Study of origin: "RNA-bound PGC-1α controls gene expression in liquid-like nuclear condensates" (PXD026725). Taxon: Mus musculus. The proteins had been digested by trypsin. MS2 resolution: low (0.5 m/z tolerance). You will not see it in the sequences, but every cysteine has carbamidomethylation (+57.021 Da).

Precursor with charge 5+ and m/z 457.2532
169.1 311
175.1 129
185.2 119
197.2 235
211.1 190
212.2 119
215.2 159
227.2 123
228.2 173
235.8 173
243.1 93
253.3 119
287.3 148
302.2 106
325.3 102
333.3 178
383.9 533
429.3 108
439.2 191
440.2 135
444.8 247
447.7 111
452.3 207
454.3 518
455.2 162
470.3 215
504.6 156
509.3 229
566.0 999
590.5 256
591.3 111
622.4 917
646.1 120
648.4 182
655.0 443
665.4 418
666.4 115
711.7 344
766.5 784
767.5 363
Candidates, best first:
  ARPEPNPVIEGDLKPAKHGTR	99%
Monoisotopic mass: 2281.2291 Da
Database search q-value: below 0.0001
Precursor neutral mass: 2281.230 Da
Residues the ladder does not order: A1-R2, P5-N6, P7-V8, G11-K14, P15-K17, H18-T20
Peak identities: 175.1 -> y1; 470.3 -> y4; 235.8 -> y4^2+; 766.5 -> y7; 383.9 -> y7^2+; 590.5 -> y11^2+; 655.0 -> y12^2+; 711.7 -> y13^2+; 228.2 -> b2; 325.3 -> b3; 454.3 -> b4; 665.4 -> b6; 452.3 -> y4-H2O; 211.1 -> b2-NH3; 648.4 -> b6-NH3; 333.3 -> y3 or b6^2+; 455.2 -> b4 iso1; 666.4 -> b6 iso1; 767.5 -> y7 iso1